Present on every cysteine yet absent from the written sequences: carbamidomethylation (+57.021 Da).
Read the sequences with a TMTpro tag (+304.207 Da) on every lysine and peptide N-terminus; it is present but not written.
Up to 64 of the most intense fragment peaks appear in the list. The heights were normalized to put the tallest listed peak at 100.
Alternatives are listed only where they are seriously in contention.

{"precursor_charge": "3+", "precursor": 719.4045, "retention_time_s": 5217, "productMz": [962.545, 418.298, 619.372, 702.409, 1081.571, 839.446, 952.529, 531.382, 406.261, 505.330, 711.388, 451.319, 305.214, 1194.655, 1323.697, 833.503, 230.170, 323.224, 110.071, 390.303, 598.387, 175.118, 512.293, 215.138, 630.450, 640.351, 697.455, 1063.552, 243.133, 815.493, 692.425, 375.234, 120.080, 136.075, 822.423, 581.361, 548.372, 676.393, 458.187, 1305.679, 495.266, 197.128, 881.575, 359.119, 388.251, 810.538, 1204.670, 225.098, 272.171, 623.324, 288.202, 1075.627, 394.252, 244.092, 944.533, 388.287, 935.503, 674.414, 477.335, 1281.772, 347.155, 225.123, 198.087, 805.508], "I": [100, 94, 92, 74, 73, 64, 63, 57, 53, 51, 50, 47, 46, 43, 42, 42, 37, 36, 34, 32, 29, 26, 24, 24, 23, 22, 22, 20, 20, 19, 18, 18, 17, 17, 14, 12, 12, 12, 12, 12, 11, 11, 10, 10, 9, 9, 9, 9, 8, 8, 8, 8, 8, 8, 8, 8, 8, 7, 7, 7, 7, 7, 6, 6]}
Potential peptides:
  TVNTLEIELQAQHSLR (prob. 99%)
Elemental formula: C87[13C]7H159N25[15N]2O30
Error: -0.2 ppm
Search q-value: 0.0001
Protein match: Keratin, type I cuticular Ha2 (Krt32, Q62168)
Location: 277-292
Organism: Mus musculus
Precursor neutral mass: 2155.192 Da
Peak assignments: 110.071 = immonium H | 175.118 = y1 | 197.128 = int(TL-H2O) | 215.138 = int(TL) | 225.098 = int(HS) | 225.123 = int(LE-H2O) | 243.133 = int(LE) | 288.202 = y2 | 305.214 = intact tag | 375.234 = y3 | 406.261 = b1 | 477.335 = a2 | 495.266 = y4-NH3 | 505.330 = b2 | 512.293 = y4 | 619.372 = b3 | 623.324 = y5-NH3 | 640.351 = y5 | 702.409 = b4-H2O | 711.388 = y6 | 805.508 = a5 | 815.493 = b5-H2O | 822.423 = y7-NH3 | 833.503 = b5 | 839.446 = y7 | 935.503 = y8-NH3 | 944.533 = b6-H2O | 952.529 = y8 | 962.545 = b6 | 1063.552 = y9-H2O | 1075.627 = b7 | 1081.571 = y9 | 1194.655 = y10 | 1204.670 = b8 | 1305.679 = y11-H2O | 1323.697 = y11

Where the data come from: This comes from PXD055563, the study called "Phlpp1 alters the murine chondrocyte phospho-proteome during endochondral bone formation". The sample was taken from Mus musculus. The sample: material: chondrocytes; extract: total protein (unenriched); fraction: 12. The peptides result from digestion with trypsin. The instrument in this experiment was Orbitrap Fusion Lumos.